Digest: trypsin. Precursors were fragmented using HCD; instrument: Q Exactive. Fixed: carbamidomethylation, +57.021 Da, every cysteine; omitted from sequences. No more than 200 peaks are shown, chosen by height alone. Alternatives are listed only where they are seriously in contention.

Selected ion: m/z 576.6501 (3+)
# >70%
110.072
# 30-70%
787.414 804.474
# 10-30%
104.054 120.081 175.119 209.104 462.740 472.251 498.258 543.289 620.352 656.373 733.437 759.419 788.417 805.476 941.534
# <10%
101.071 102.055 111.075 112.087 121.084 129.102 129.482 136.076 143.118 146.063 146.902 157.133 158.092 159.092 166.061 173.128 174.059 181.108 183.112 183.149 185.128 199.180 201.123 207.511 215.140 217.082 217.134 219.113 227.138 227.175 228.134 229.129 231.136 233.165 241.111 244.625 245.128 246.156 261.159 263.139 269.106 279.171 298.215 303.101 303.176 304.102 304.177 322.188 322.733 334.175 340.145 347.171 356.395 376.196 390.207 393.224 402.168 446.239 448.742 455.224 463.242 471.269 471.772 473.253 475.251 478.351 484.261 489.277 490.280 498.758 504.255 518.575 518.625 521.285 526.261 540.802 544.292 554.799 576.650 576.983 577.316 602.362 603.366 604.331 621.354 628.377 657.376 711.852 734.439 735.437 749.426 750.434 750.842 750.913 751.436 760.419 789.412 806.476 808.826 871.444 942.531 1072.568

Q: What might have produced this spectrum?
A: RLSDAIMHAIVQFAR, 99%

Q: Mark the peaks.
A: 110.072 -> imm(H), 787.414 -> b7, 804.474 -> y7, 656.373 -> b6, 733.437 -> y6, 620.352 -> y5, 462.740 -> b8++, 543.289 -> b5, 175.119 -> y1, 472.251 -> b4, 104.054 -> imm(M), 759.419 -> a7, 498.258 -> b9++, 788.417 -> b7 M+1, 805.476 -> y7 M+1, 120.081 -> imm(F), 209.104 -> HA internal, 941.534 -> y8, 734.439 -> y6 M+1, 628.377 -> a6, 471.269 -> y8++, 521.285 -> y4, 657.376 -> b6 M+1, 463.242 -> b8++ M+1, 760.419 -> a7 M+1, 498.758 -> b9++ M+1, 376.196 -> y3-NH3, 111.075 -> imm(H) M+1, 621.354 -> y5 M+1, 157.133 -> AI-CO internal, 269.106 -> MH internal, 158.092 -> y1-NH3, 181.108 -> HA-CO internal, 473.253 -> b4 M+1, 942.531 -> y8 M+1, 228.134 -> VQ internal, 576.650 -> parent+++, 185.128 -> AI internal, 544.292 -> b5 M+1, 219.113 -> FA internal, 1072.568 -> y9, 201.123 -> LS internal, 241.111 -> MH-CO internal, 112.087 -> imm(R-NH3), 393.224 -> y3, 101.071 -> imm(Q), 471.772 -> y8++ M+1, 576.983 -> parent+++ M+1, 246.156 -> y2, 504.255 -> y4-NH3, 173.128 -> LS-CO internal, 121.084 -> imm(F) M+1, 183.112 -> LS-H2O internal, 806.476 -> y7 M+2, 229.129 -> y2-NH3, 735.437 -> y6 M+2, 347.171 -> QFA internal, 340.145 -> MHA internal, 322.188 -> HAI internal, 577.316 -> parent+++ M+2, 604.331 -> b11++, 554.799 -> b10++, 446.239 -> VQFA internal, 526.261 -> b5-NH3, 455.224 -> b4-NH3

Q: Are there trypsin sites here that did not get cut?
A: The sequence shows 1: after R1.

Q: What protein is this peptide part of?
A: COesterase domain-containing protein (A0A1I8G704), residues 2181 to 2195 (other genes whose proteins hold it: 3).